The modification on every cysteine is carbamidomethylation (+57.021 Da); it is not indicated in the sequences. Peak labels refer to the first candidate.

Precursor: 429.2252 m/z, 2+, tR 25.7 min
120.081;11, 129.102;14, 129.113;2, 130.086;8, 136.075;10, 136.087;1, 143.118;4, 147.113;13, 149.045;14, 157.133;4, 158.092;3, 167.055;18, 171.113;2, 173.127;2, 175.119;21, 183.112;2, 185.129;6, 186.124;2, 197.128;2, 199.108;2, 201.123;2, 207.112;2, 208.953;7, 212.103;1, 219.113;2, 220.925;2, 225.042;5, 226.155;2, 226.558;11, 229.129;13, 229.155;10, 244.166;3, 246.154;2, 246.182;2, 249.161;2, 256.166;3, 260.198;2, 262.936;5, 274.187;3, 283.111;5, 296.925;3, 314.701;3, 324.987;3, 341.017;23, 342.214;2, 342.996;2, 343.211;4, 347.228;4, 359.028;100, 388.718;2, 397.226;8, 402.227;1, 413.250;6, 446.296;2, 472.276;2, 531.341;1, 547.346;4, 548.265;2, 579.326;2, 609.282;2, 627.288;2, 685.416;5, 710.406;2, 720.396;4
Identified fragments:
129.10 y1-18
130.09 y1-17
136.08 immonium Y
147.11 y1
229.16 y2-17
246.18 y2
283.11 a2
347.23 y3
397.23 parent-64(2+)
446.30 y4
547.35 y5
710.41 y6
Hits:
1) M(ox)YTVTVK 0.90
PTMs: oxidation on M1; Formula: C38H64N8O12S; Calculated mass: 856.4364 Da; Error: -0.7 ppm; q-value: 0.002; Protein match: ABC transporter substrate-binding protein (CBS1_04840, A0ABX5QRL8); Residues: 83-89; Organism: Fervidobacterium changbaicum; Peptide ends: one end was not made by the enzyme

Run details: The biological source of the sample is Fervidobacterium changbaicum. Conditions of this sample: strain: CBS-1; genome: CP026721. The proteins underwent trypsin digestion. Run on Orbitrap Exploris 480.